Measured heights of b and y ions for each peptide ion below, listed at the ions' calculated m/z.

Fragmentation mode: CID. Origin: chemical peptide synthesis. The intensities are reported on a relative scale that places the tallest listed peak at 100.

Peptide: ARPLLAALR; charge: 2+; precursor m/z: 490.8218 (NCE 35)
175.119, 10 y1;
228.146, 17 b2;
272.184, 3 y5++;
288.203, 3 y2;
311.705, 2 b6++;
328.726, 1 y6++;
347.224, 3 b7++;
359.240, 4 y3;
377.253, 11 y7++;
403.766, 4 b8++;
430.277, 10 y4;
438.282, 11 b4;
455.303, 10 y8++;
543.361, 12 y5;
551.366, 6 b5;
622.404, 9 b6;
656.445, 5 y6;
693.441, 19 b7;
753.498, 100 y7;
806.525, 19 b8

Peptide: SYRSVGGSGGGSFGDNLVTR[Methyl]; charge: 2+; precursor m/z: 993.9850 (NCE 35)
389.251, 2 y3;
407.204, 6 b3;
483.225, 2 b11++;
494.236, 2 b4;
502.335, 2 y4;
526.741, 2 b12++;
540.278, 2 y10++;
593.304, 4 b5;
597.299, 3 y12++;
600.276, 2 b13++;
616.378, 71 y5;
628.786, 1 b14++;
640.815, 1 y13++;
650.326, 2 b6;
669.326, 1 y14++;
707.347, 3 b7;
731.405, 2 y6;
743.321, 2 b16++;
747.371, 1 y16++;
788.426, 9 y7;
790.887, 3 y17++;
794.379, 5 b8;
799.863, 3 b17++;
851.401, 2 b9;
868.937, 5 y18++;
899.921, 2 b19++;
908.422, 3 b10;
935.495, 7 y8;
950.469, 7 y19++;
965.444, 18 b11;
1022.527, 3 y9;
1052.476, 4 b12;
1079.548, 3 y10;
1136.569, 4 y11;
1193.591, 10 y12;
1199.544, 7 b13;
1256.565, 2 b14;
1280.623, 6 y13;
1337.644, 6 y14;
1371.592, 100 b15;
1394.666, 21 y15;
1485.635, 4 b16;
1493.734, 5 y16;
1580.766, 10 y17;
1598.719, 4 b17;
1697.788, 6 b18;
1798.835, 7 b19

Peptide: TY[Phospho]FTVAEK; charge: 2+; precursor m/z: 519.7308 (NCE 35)
276.155, 5 y2;
345.085, 56 b2;
347.193, 23 y3;
446.261, 11 y4;
469.207, 1 y7++;
492.153, 18 b3;
547.309, 18 y5;
593.201, 6 b4;
692.269, 4 b5;
694.377, 100 y6;
763.306, 2 b6;
892.349, 6 b7;
937.407, 10 y7

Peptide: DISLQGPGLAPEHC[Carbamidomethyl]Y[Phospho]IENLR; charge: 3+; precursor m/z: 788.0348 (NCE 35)
229.118, 1 b2;
266.148, 2 y4++;
316.150, 4 b3;
429.234, 3 b4;
524.220, 2 y7++;
557.293, 6 b5;
614.314, 6 b6;
644.373, 1 y5;
657.271, 3 y9++;
705.797, 32 y10++;
711.367, 1 b7;
741.316, 37 y11++;
768.389, 3 b8;
797.858, 3 y12++;
826.369, 5 y13++;
874.895, 37 y14++;
881.473, 8 b9;
887.402, 1 y6;
903.406, 100 y15++;
916.408, 2 b16++;
952.510, 9 b10;
967.435, 12 y16++;
1023.977, 9 y17++;
1067.493, 29 y18++

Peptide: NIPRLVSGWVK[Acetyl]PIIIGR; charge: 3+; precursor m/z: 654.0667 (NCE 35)
228.134, 5 b2;
232.140, 4 y2;
297.690, 1 b5++;
325.187, 2 b3;
334.726, 13 y6++;
345.224, 10 y3;
419.251, 2 b8++;
419.779, 26 y7++;
458.309, 9 y4;
469.313, 17 y8++;
481.288, 2 b4;
512.290, 14 b9++;
561.825, 43 b10++;
571.393, 8 y5;
590.864, 11 y10++;
594.372, 2 b5;
634.380, 10 y11++;
646.877, 68 b11++;
668.445, 100 y6;
693.441, 6 b6;
695.404, 4 b12++;
740.456, 2 y13++;
751.946, 8 b13++;
780.473, 3 b7;
808.488, 18 b14++;
837.494, 4 b8;
838.551, 29 y7;
865.030, 7 b15++;
867.033, 95 y15++;
893.541, 8 b16++;
937.619, 12 y8;
1023.573, 11 b9;
1122.642, 11 b10;
1123.699, 6 y9;
1292.747, 7 b11

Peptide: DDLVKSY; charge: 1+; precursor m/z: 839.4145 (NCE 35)
269.113, 2 y2;
344.145, 94 b3;
397.208, 62 y3;
443.214, 84 b4;
496.277, 14 y4;
571.309, 13 b5;
609.361, 28 y5;
658.341, 100 b6;
724.388, 27 y6

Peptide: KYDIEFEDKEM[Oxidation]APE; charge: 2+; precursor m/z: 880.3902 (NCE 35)
292.166, 4 b2;
316.150, 9 y3;
407.193, 13 b3;
463.186, 4 y4;
520.277, 13 b4;
592.228, 2 y5;
620.756, 9 y10++;
649.319, 26 b5;
677.298, 2 y11++;
720.323, 35 y6;
722.819, 11 b11++;
734.811, 4 y12++;
758.337, 61 b12++;
796.388, 26 b6;
806.864, 100 b13++;
816.343, 11 y13++;
835.350, 24 y7;
925.430, 30 b7;
964.393, 15 y8;
1040.457, 39 b8;
1111.461, 33 y9;
1168.552, 13 b9;
1240.504, 22 y10;
1297.595, 11 b10;
1353.588, 17 y11;
1444.630, 20 b11;
1468.615, 13 y12;
1515.667, 65 b12;
1631.678, 7 y13

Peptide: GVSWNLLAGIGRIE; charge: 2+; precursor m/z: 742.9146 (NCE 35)
261.145, 11 y2;
417.246, 19 y3;
430.208, 1 b4;
474.267, 83 y4;
528.314, 2 y10++;
544.251, 2 b5;
587.351, 14 y5;
612.846, 100 b12++;
621.354, 6 y11++;
644.373, 71 y6;
657.336, 9 b6;
664.870, 4 y12++;
669.388, 74 b13++;
714.404, 41 y13++;
715.410, 65 y7;
770.420, 8 b7;
828.494, 30 y8;
841.457, 23 b8;
898.478, 6 b9;
941.578, 12 y9;
1011.562, 38 b10;
1055.621, 11 y10;
1068.584, 16 b11;
1224.685, 37 b12;
1241.700, 2 y11;
1328.732, 2 y12;
1337.769, 1 b13

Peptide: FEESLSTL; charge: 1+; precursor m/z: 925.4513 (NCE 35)
277.118, 14 b2;
320.182, 2 y3;
406.161, 39 b3;
433.266, 5 y4;
493.193, 16 b4;
520.298, 12 y5;
606.277, 100 b5;
649.340, 18 y6;
693.309, 49 b6;
778.383, 3 y7;
794.357, 56 b7

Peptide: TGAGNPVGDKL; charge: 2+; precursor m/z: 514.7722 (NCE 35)
159.076, 13 b2;
230.114, 15 b3;
260.197, 28 y2;
287.135, 6 b4;
314.687, 7 y6++;
371.708, 2 y7++;
375.224, 10 y3;
400.219, 3 y8++;
401.178, 38 b5;
432.245, 85 y4;
435.738, 37 y9++;
449.225, 29 b10++;
464.248, 13 y10++;
498.231, 13 b6;
531.314, 7 y5;
597.299, 32 b7;
628.366, 100 y6;
654.321, 4 b8;
742.409, 19 y7;
769.348, 37 b9;
799.431, 50 y8;
870.468, 26 y9;
897.442, 17 b10;
927.489, 5 y10

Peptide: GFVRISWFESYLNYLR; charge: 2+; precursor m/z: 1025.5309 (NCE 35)
304.166, 4 b3;
451.266, 4 y3;
460.267, 15 b4;
529.269, 2 y8++;
565.309, 10 y4;
573.351, 6 b5;
605.306, 4 b10++;
660.383, 8 b6;
678.393, 21 y5;
686.838, 4 b11++;
695.843, 2 y10++;
739.359, 4 y11++;
743.380, 4 b12++;
795.901, 4 y12++;
841.457, 12 y6;
846.462, 17 b7;
873.952, 8 y13++;
881.933, 21 b14++;
923.486, 17 y14++;
928.489, 100 y7;
938.475, 10 b15++;
993.531, 85 b8;
997.020, 52 y15++;
1057.531, 27 y8;
1122.573, 79 b9;
1204.600, 50 y9;
1209.605, 15 b10;
1372.668, 23 b11;
1390.679, 38 y10;
1477.711, 58 y11;
1485.753, 21 b12;
1590.795, 50 y12;
1599.795, 19 b13;
1746.896, 4 y13;
1762.859, 12 b14;
1875.943, 40 b15

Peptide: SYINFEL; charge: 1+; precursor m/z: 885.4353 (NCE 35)
364.187, 5 b3;
408.213, 4 y3;
478.230, 13 b4;
522.256, 17 y4;
625.298, 88 b5;
635.340, 16 y5;
754.341, 100 b6;
798.403, 2 y6